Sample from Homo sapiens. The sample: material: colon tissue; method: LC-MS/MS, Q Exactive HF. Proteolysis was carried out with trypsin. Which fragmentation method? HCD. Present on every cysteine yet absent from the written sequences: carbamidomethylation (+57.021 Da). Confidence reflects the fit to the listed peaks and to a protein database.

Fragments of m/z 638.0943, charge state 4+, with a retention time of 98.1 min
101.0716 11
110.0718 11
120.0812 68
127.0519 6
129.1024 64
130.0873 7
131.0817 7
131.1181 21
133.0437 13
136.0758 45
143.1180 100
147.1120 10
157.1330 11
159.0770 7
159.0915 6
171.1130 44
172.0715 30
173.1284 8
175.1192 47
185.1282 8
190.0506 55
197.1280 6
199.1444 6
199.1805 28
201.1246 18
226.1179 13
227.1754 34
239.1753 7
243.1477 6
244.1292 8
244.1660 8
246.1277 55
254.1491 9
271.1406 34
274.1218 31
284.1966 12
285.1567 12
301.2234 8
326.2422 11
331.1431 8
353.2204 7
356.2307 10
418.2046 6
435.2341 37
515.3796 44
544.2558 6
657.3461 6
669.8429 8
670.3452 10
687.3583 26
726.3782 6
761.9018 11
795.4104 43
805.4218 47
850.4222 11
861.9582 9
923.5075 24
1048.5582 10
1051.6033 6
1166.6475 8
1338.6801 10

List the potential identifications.
GLLCLGNVISALGDDKKGGFVPYR
Confidence in the match: 99%
Other candidates: nothing close

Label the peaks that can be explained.
a2 143.12; imm F 120.08; int(LC-CO) 246.13; y1 175.12; y15²⁺ 805.42; imm Y 136.08; b2 171.11; y7 795.41; y3 435.23; int(GNV) 271.14; int(LL) 227.18; int(LC) 274.12; int(GN) 172.07; int(LL-CO) 199.18; y8 923.51; int(IS) 201.12; imm C(cam) 133.04; b3 284.20; int(LGN) 285.16; y14²⁺ 761.90; int(AL-CO) 157.13; y12 1338.68; y12²⁺+i 670.35; y16²⁺ 861.96; int(DK) 244.13; int(CLG) 331.14; y12²⁺ 669.84; int(IS-CO) 173.13; int(AL) 185.13; int(SA) 159.08; int(SA-CO) 131.08; y9 1051.60; int(VP) 197.13; y13²⁺ 726.38; y3-NH3 418.20

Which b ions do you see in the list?
b2 and b3.

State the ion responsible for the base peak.
m/z 143.1180 corresponds to a2, i.e. the first 2 residues (GL), charge 1+, minus CO.

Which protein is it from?
Chromosome-associated kinesin KIF4A (KIF4A, O95239), residues 266 to 289.